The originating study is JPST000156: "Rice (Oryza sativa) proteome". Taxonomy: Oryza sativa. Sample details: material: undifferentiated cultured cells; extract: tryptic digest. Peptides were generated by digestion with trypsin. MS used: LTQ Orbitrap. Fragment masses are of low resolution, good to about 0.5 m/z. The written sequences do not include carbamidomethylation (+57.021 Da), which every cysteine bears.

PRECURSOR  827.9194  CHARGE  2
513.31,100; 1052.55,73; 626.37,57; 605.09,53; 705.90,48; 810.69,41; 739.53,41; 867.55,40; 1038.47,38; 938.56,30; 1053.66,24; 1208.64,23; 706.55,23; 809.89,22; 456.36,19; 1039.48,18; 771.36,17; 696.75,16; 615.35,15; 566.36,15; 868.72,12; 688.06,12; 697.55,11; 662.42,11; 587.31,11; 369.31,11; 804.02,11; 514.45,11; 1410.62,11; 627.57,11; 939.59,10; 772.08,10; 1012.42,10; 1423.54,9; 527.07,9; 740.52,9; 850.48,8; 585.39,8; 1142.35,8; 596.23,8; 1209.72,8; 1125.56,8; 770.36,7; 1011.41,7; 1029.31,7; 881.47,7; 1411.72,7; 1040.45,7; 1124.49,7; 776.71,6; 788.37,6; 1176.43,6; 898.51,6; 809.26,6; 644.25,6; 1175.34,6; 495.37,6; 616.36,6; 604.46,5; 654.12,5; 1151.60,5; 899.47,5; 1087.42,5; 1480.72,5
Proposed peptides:
- IMSDGVNAQLLGSHGR (99%)
Calculated monoisotopic mass: 1653.8257 Da
Explained intensity: 66%
Bonds covered: 13 of 15
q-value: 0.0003
Organism: Oryza sativa
Measured neutral mass: 1653.824 Da
Residues whose order the peaks leave open: I1-M2, H14-G15
Assigned peaks: 369.31: y(3) +HGR | 456.36: y(4) +S | 513.31: y(5) +G | 626.37: y(6) +L | 739.53: y(7) +L | 867.55: y(8) +Q | 938.56: y(9) +A | 1052.55: y(10) +N | 527.07: y(10)^2 | 1151.60: y(11) +V | 1208.64: y(12) +G | 605.09: y(12)^2 | 662.42: y(13)^2 +D | 1410.62: y(14) +S | 705.90: y(14)^2 | 788.37: b(8) | 1480.72: b(15) | 495.37: y(5)-18 | 850.48: y(8)-17 | 585.39: b(6)-18 | 770.36: b(8)-18 | 898.51: b(9)-18 | 1011.41: b(10)-18 | 1124.49: b(11)-18 | 1125.56: b(11)-17 | 771.36: b(8)-17 or y(15)^2 | 514.45: y(5) M+1 | 627.57: y(6) M+1 | 740.52: y(7) M+1 | 868.72: y(8) M+1 | 939.59: y(9) M+1 | 1053.66: y(10) M+1 | 1209.72: y(12) M+1 | 1411.72: y(14) M+1